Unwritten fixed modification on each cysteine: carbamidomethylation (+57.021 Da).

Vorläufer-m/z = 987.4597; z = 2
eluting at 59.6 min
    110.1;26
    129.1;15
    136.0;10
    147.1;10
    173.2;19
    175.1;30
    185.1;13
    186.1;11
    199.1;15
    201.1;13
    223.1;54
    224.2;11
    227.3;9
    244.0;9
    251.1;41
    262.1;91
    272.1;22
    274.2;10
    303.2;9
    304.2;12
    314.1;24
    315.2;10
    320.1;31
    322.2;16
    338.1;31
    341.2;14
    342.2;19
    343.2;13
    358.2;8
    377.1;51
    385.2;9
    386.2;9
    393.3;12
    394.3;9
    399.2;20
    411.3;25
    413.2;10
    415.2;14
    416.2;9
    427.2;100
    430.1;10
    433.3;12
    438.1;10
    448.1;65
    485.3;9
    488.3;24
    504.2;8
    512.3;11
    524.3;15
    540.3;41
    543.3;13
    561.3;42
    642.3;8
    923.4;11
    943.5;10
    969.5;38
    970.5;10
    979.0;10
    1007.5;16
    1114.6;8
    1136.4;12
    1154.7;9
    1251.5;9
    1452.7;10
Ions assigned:
* 175.1 = y1
* 274.2 = y2
* 411.3 = y3
* 524.3 = y4
* 1007.5 = y9
* 1136.4 = y10
* 1251.5 = y11
* 1452.7 = y13
* 251.1 = b2
* 338.1 = b3
* 393.3 = y3-H2O
* 320.1 = b3-H2O
* 433.3 = b4-H2O
* 504.2 = b5-H2O
* 223.1 = a2
* 110.1 = imm(H)
* 136.0 = imm(Y)
Candidates, best first: {"SYSIANSDESN[Ammonia-loss]GIELHVR": 0.65}
Observed mass: 1972.905 Da

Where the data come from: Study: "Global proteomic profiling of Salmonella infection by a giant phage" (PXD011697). Material from Salmonella phage SPN3US was analysed. The sample: material: cells; medium: M9CA medium with glucose. The digesting enzyme was trypsin. Instrument = Orbitrap Fusion Lumos. Expect fragment mass errors of up to 0.5 m/z.